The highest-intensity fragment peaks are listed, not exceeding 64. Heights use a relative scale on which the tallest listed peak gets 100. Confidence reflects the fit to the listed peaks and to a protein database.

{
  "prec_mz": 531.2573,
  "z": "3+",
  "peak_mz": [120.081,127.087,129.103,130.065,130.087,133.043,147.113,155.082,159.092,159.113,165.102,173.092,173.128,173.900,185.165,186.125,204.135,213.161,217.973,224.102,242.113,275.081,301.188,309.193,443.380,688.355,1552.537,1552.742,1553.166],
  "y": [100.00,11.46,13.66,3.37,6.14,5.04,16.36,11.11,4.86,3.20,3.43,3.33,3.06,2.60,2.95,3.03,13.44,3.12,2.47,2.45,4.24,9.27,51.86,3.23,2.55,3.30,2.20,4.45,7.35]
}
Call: GPSIWDTFC[Carbamidomethyl]NIPGK (0.90)
PTMs: carbamidomethylation on C9 | Elemental formula: C72H106N18O21S | Theoretical neutral mass: 1590.7501 Da | Explained intensity: 83% | Cleavages seen: 5 of 13 | Protein match: beta-glucosidase (SMACR_02293, A0A8S8ZHS7) | Position in protein: 28-41 | Protein's organism: Sordaria macrospora | Residues the ladder does not order: G1-P2, I4-I11
Ion assignments: 120.081 imm F; 127.087 a2+; 129.103 y1-H2O+; 130.087 y1-NH3+; 133.043 imm C(cam); 147.113 y1+; 155.082 b2+; 159.092 imm W; 186.125 y2-H2O+; 204.135 y2+; 224.102 b3-H2O+; 242.113 b3+; 275.081 int. C[Carbamidomethyl]N; 301.188 y3+

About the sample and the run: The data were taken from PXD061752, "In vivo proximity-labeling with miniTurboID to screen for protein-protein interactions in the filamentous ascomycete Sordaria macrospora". The specimen is from Sordaria macrospora. Sample conditions: material: mycelium, biotin affinity-enriched proteins; medium: Biomalt maize medium. The enzyme used for digestion was trypsin. Acquisition was done on Q Exactive HF. Fragment peaks have been charge-reduced to 1+ wherever their charge could be determined.